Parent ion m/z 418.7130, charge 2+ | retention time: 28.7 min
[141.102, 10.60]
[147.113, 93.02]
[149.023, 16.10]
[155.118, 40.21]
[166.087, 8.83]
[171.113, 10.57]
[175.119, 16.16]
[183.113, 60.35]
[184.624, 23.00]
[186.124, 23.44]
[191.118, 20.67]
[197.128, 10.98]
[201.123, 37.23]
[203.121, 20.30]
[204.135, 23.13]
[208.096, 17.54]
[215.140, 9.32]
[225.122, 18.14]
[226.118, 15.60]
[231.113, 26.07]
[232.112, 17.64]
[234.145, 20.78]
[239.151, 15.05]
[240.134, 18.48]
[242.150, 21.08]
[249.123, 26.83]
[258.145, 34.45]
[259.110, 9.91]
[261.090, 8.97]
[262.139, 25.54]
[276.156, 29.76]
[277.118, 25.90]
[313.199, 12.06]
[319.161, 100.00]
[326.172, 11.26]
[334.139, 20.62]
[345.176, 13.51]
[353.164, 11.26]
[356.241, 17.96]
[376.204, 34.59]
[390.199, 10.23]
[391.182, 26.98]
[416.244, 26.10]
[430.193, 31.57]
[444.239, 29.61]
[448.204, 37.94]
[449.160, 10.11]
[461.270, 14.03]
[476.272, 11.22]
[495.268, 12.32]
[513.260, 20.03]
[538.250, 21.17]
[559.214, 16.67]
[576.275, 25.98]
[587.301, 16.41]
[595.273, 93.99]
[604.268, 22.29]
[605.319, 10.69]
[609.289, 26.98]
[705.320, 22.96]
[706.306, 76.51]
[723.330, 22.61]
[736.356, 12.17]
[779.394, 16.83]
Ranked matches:
#1 IQFEGDK, very strong, 99%
PTMs: none | Molecular formula: C37H57N9O13 | Monoisotopic mass: 835.4076 Da | Precursor mass error: +4.6 ppm | Matched intensity: 36% | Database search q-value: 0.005 | Measured neutral mass: 835.411 Da | Order taken from the database: none
Fragment annotation:
m/z 147.11: y(1)
m/z 262.14: y(2)
m/z 319.16: y(3)
m/z 448.20: y(4)
m/z 595.27: y(5)
m/z 723.33: y(6)
m/z 242.15: b(2)
m/z 430.19: y(4)-18
m/z 705.32: y(6)-18
m/z 706.31: y(6)-17
m/z 353.16: y(6)-18^2+
m/z 225.12: b(2)-17
m/z 334.14: FEG internal

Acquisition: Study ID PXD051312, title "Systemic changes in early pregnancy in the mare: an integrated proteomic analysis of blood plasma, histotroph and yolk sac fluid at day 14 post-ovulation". The biological material was derived from Equus caballus. Protease used: trypsin. The spectra were recorded with HCD fragmentation.